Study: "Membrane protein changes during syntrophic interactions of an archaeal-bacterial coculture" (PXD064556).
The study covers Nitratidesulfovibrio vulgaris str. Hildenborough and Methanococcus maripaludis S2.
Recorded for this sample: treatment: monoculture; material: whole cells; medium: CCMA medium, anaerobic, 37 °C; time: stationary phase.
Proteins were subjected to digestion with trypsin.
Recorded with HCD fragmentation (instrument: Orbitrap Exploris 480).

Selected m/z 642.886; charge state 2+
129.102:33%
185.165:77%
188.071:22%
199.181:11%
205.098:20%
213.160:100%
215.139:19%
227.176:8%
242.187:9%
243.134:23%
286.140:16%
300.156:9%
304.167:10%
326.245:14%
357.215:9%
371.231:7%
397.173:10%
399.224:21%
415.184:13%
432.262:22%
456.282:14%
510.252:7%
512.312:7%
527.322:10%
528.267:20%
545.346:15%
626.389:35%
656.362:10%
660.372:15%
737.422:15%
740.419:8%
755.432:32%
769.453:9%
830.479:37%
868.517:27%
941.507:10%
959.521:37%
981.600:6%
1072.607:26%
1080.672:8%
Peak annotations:
205.098: y1
304.167: y2
432.262: y3
545.346: y4
660.372: y5
830.479: y7
959.521: y8
1072.607: y9
213.160: b2
326.245: b3
512.312: b5
740.419: b7
981.600: b9
1080.672: b10
941.507: y8-H2O
185.165: a2
199.181: internal LI-CO
215.139: internal IE-CO
227.176: internal LI
242.187: internal LK
243.134: internal IE
286.140: internal GID
300.156: internal IEG
357.215: internal DLK
399.224: internal GIDL
415.184: internal EGID
456.282: internal DLKV
Call: VLIEGIDLKVW - 99%
Calculated monoisotopic mass: 1283.7489 Da; Bonds covered: 9 of 10; Protein match: Conserved archaeal protein (MMP0270, Q6M0K0); Location: 209-219; Organism: Methanococcus maripaludis; Stretches of unproven order: V1-L2